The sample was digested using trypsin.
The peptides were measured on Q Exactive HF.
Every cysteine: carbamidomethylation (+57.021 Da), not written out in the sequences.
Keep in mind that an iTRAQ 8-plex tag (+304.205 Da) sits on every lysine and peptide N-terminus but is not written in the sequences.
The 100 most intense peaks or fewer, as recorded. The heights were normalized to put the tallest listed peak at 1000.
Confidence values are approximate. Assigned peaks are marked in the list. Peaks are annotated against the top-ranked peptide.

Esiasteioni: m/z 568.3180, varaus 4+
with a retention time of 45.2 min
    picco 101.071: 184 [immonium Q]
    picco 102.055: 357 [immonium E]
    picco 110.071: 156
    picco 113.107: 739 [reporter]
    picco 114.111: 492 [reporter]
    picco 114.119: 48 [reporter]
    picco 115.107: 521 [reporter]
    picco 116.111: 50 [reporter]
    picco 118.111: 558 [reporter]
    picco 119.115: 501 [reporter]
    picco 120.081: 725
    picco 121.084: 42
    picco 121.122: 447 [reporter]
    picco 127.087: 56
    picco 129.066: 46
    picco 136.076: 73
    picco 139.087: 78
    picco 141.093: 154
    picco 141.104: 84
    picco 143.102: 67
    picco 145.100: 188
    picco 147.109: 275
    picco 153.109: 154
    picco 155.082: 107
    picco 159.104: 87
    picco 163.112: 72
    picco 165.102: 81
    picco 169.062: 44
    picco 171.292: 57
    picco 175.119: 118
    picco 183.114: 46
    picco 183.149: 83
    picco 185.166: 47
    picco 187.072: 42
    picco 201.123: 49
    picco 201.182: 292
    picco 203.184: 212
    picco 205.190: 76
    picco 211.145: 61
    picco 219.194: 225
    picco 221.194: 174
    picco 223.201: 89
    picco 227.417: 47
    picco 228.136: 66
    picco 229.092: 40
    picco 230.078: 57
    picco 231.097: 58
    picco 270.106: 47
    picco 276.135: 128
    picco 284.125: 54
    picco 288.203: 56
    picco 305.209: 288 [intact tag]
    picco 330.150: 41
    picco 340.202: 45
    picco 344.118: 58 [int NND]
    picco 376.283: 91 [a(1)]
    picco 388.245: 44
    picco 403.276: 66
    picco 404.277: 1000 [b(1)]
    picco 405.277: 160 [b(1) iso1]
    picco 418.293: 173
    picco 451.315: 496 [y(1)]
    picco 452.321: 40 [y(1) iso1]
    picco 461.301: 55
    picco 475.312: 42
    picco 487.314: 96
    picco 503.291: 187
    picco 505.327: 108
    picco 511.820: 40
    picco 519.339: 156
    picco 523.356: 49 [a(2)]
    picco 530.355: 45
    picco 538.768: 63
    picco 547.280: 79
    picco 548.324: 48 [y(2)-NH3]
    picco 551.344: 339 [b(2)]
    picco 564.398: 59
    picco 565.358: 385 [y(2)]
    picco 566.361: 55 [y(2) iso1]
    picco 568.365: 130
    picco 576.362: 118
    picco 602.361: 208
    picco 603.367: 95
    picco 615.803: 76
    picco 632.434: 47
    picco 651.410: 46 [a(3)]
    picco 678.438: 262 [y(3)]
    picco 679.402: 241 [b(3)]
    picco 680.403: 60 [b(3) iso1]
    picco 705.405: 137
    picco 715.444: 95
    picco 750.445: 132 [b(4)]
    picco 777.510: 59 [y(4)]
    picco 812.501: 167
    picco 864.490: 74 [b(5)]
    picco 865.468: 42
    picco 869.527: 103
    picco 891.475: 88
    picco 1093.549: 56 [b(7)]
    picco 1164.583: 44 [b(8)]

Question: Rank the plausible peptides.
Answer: {"VFQANNDATEVVLNK": "firm"}
Probably co-isolated: LSAEEGPLVQSLR (3+, m/z 568.33): y(1) 175.119, y(2) 288.203, y(4) 503.291, b(2) 505.327, b(3) 576.362, y(5) 602.361, b(4) 705.405, y(6) 715.444